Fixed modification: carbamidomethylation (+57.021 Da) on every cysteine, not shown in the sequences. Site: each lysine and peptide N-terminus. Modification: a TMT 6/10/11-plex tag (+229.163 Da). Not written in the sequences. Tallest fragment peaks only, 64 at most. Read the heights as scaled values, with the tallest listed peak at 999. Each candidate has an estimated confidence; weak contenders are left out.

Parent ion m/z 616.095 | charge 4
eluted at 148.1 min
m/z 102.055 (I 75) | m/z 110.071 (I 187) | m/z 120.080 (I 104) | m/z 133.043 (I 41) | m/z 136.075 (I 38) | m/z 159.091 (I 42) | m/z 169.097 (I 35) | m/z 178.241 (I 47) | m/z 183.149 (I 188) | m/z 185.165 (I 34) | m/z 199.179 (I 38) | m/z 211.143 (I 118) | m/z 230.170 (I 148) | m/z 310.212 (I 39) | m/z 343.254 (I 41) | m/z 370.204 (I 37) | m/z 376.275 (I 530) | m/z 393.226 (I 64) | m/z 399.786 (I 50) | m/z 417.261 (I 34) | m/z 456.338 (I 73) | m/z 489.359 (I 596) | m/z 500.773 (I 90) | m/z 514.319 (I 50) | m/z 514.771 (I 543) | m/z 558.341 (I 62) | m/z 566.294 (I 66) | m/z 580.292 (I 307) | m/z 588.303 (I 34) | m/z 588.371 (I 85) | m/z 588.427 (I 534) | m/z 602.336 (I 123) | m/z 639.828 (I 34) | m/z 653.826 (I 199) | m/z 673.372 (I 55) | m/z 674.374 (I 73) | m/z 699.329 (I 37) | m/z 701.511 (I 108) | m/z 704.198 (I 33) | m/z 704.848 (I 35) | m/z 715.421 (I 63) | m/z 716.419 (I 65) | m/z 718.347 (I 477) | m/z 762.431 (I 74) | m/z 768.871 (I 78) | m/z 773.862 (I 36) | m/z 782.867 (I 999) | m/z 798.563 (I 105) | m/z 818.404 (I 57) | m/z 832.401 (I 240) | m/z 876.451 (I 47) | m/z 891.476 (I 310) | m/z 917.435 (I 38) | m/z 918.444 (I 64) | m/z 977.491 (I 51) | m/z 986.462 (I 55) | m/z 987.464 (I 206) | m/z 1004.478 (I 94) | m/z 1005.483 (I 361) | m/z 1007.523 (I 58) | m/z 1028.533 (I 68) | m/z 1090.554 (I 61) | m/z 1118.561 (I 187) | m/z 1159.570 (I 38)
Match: GNITFEHMFEEVPIVIK
Assignment confidence: confident
Theoretical neutral mass: 2460.3492 Da; Backbone bonds with an ion: 13 of 16; Protein's organism: Felis catus; Precursor neutral mass: 2460.351 Da; Order not shown by the fragments: G1-I3, T4-F5
Explained peaks: imm(E) 102.055 | imm(H) 110.071 | imm(F) 120.080 | PI-CO internal 183.149 | PI internal 211.143 | cleaved tag 230.170 | VPI internal 310.212 | y1 376.275 | y5^2+ 399.786 | y2 489.359 | b3 514.319 | b7^2+ 514.771 | b8^2+ 580.292 | y3 588.427 | b9^2+ 653.826 | y4 701.511 | b10^2+ 718.347 | b5 762.431 | b11-H2O^2+ 773.862 | b11^2+ 782.867 | y5 798.563 | b12^2+ 832.401 | b6 891.476 | b7 1028.533 | b8 1159.570

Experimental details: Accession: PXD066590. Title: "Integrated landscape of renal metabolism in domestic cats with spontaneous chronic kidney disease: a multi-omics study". Sample source (organism): Felis catus. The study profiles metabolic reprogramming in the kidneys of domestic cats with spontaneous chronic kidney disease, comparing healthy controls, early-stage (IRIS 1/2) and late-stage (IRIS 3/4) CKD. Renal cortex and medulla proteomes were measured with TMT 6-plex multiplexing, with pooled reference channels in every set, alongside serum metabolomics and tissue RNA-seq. Sample conditions: material: kidney medulla. The proteins had been digested by trypsin. Instrument of acquisition: Orbitrap Fusion Lumos.